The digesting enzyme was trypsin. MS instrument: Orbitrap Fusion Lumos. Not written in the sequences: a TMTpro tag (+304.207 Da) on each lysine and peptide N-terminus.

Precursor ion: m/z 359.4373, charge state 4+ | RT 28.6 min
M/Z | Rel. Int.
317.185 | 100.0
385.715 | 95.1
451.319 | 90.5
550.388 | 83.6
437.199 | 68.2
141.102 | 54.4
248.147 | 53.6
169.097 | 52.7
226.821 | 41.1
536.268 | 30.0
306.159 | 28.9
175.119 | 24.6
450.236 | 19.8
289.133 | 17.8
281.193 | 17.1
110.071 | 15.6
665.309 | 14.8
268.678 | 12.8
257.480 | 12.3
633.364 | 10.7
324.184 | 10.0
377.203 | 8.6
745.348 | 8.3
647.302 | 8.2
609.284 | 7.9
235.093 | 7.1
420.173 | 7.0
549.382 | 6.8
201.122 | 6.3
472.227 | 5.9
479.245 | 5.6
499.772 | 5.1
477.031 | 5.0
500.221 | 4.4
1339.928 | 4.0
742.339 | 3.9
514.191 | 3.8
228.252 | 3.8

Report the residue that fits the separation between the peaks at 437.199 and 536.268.
A difference of 99.069 is observed; it matches valine (V), residue mass 99.068.

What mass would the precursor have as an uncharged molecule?
The m/z less the proton mass (1.00728), all multiplied by 4, is 1433.720 Da.

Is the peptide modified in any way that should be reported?
Yes. Present: deamidation on N3.

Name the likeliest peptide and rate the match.
RGN[Deamidated]HEVMMR (0.98)

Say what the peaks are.
m/z 110.071: imm. H
m/z 175.119: y1
m/z 257.480: b4^3
m/z 289.133: y2-17
m/z 306.159: y2
m/z 317.185: b3^2
m/z 385.715: b4^2
m/z 420.173: y3-17
m/z 437.199: y3
m/z 450.236: b5^2
m/z 499.772: b6^2
m/z 536.268: y4
m/z 633.364: b3
m/z 647.302: y5-18
m/z 665.309: y5

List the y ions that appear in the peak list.
y1, y2, y3, y4 and y5.